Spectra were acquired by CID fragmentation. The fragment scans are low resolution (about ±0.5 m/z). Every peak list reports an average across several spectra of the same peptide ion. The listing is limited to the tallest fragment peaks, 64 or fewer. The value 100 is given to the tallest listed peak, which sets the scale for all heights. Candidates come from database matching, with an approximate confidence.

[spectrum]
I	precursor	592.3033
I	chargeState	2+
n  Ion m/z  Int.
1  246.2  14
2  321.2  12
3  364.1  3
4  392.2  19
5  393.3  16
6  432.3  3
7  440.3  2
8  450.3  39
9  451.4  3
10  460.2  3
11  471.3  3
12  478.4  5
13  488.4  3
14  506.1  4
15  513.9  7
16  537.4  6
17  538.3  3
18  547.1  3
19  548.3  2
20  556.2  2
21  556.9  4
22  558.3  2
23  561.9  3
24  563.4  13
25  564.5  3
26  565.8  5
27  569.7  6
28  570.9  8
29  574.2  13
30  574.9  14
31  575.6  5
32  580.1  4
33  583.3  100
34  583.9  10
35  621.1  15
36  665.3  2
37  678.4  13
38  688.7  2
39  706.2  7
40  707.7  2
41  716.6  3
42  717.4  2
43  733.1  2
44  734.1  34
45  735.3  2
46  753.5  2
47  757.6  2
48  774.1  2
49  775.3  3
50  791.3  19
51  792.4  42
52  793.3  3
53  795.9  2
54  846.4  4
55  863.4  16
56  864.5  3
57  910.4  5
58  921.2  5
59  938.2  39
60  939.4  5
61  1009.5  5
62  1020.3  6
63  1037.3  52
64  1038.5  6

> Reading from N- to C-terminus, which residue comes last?
The residue is lysine (K).

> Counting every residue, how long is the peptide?
The peptide is 10 residues long.

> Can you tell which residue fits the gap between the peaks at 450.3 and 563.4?
They sit 113.1 apart, and that matches leucine or isoleucine (L/I) (residue mass 113.1).

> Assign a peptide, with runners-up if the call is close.
YIDDNLGVFK
Assignment confidence: high
Other contenders: YIDNDLGVFK - very low
The order of two neighbouring residues is in doubt.

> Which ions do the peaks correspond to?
{"a3": 364.1, "b3": 392.2, "y4-H2O": 432.3, "y4": 450.3, "y4 isotope": 451.4, "y5": 563.4, "y5 isotope": 564.5, "precursor-H2O++": 583.3, "b5": 621.1, "b6": 734.1, "y7-NH3": 775.3, "b7": 791.3, "y7": 792.4, "y7 isotope": 793.3, "a9": 1009.5, "b9": 1037.3, "b9 isotope": 1038.5}

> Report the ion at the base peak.
mz=583.3; ion=precursor-H2O++; description=the whole peptide after loss of water